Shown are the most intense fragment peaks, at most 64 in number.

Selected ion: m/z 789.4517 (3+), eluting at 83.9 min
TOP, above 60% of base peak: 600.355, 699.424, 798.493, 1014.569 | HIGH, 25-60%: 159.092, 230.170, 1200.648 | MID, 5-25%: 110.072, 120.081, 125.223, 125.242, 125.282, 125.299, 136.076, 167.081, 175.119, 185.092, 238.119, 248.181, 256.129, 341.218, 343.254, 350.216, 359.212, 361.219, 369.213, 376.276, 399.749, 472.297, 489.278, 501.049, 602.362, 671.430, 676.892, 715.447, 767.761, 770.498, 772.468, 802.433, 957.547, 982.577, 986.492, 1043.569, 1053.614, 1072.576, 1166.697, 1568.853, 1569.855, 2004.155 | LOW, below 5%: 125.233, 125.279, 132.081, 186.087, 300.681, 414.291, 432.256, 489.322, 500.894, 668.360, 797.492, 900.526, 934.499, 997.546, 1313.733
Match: (tmt)-ELQVVPSALWGGQGLLGASVR
Confidence: very high, 99%
Modifications: a TMT 6/10/11-plex tag on the N-terminus
Monoisotopic mass: 2365.3321 Da
Species: Gadus morhua
Order not shown by the fragments: P6-S7, S19-V20
Annotated peaks: 175.119 = y1, 361.219 = y3, 432.256 = y4, 489.278 = y5, 602.362 = y6, 715.447 = y7, 772.468 = y8, 900.526 = y9, 957.547 = y10, 1014.569 = y11, 1200.648 = y12, 1313.733 = y13, 1568.853 = y16, 359.212 = b1, 472.297 = b2, 600.355 = b3, 699.424 = b4, 798.493 = b5, 982.577 = b7, 1053.614 = b8, 1166.697 = b9, 997.546 = y11-NH3, 671.430 = a4, 770.498 = a5, 167.081 = internal PS-H2O, 185.092 = internal PS, 186.087 = internal GQ, 238.119 = internal PSA-H2O, 256.129 = internal PSA, 341.218 = internal LQV, 369.213 = internal PSAL, 159.092 = imm(W), 230.170 = whole tag, 1569.855 = y16 M+1

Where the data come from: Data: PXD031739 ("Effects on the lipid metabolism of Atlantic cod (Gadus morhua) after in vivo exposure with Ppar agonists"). Biological source: Gadus morhua. Experimental condition: material: liver. Digestion was done with trypsin. Mass spectrometer Q Exactive, fragmentation HCD.